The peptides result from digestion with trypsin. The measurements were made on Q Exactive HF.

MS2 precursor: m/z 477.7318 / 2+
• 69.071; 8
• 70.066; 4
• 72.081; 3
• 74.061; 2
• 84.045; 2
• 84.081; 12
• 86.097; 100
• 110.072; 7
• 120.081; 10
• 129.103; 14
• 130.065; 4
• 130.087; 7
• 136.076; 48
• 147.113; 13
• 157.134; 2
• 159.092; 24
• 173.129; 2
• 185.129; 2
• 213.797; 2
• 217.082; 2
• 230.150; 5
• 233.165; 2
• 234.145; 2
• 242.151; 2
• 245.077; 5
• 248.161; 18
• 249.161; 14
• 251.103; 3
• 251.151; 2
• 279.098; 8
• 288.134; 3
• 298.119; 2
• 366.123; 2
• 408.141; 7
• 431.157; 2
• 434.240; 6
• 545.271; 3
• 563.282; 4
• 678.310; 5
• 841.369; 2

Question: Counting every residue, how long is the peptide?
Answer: 7 residues long.

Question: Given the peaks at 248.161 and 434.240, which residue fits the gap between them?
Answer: That is a gap of 186.079, so it matches tryptophan (W) (residue mass 186.079).

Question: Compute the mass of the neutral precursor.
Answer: 953.449 Da [(m/z − 1.00728) × 2].

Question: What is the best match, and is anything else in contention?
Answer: IYDEWTK [almost certain]

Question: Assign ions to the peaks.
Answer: y1 at 147.11, y2 at 248.16, y3 at 434.24, y4 at 563.28, y5 at 678.31, y6 at 841.37, y1-H2O at 129.10, y1-NH3 at 130.09, y2-H2O at 230.15, y4-H2O at 545.27, a2 at 249.16, internal DE-CO at 217.08, internal DE at 245.08, internal YD-CO at 251.10, internal YD at 279.10, internal WT at 288.13, internal YDE at 408.14, internal DEW at 431.16, T immonium at 74.06, E-H2O immonium at 84.05, K-NH3 immonium at 84.08, L/I immonium at 86.10, Y immonium at 136.08, W immonium at 159.09

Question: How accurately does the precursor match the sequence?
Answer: From the calculated m/z, 477.7320, an error of -0.4 ppm follows.

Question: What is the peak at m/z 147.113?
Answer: m/z 147.113 is due to y1, that is, the last residue (K), charge 1+.

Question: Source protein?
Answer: phosphomevalonate kinase (D7S40_09670, A0A641A5L5), residues 338 to 344 (not unique: other genes encoding it, 4).